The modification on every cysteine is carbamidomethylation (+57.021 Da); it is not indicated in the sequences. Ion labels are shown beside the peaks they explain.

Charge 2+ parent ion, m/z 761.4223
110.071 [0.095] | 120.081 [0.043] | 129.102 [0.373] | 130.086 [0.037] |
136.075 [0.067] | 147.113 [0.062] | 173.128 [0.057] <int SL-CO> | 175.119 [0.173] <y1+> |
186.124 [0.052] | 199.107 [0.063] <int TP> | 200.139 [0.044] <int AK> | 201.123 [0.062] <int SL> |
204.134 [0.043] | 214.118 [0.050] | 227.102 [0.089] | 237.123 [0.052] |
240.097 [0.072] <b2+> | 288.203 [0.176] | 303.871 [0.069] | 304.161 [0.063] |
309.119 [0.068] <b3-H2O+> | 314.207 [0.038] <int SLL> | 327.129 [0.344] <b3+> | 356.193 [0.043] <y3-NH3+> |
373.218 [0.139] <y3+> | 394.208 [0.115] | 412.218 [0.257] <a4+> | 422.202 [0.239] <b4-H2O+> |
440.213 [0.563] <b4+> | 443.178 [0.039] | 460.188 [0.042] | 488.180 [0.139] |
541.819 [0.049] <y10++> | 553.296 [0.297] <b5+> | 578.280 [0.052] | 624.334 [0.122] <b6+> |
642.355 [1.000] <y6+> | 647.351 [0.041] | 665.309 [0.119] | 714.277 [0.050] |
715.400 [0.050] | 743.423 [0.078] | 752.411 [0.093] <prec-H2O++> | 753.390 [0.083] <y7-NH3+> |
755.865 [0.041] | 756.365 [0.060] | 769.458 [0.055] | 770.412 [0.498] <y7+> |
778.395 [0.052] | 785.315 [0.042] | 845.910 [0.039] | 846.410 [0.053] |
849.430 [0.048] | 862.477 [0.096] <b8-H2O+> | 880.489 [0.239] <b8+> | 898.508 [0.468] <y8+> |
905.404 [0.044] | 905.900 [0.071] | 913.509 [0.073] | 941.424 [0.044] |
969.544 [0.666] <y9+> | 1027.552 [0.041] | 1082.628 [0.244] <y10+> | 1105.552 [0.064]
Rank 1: (-17.03)-QQSLLAKQPATPTR [near certain]
Modified residues: cyclisation to pyroglutamate on the N-terminus
Formula: C66H112N20O21
Calculated monoisotopic mass: 1520.8311 Da
Mass error: -0.7 ppm
Cleavages seen: 9 of 13
Species: Homo sapiens
Order not fixed by the main ion series: Q1-Q2, P9-T11, P12-T13

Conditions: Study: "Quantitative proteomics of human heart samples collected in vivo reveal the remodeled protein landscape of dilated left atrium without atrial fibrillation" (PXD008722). The sample analysed here came from Homo sapiens. Sample conditions: material: right atrium biopsy; clinical group: mitral valve regurgitation; fraction: 12. Digest: trypsin. MS2 spectra: HCD, acquired on Q Exactive.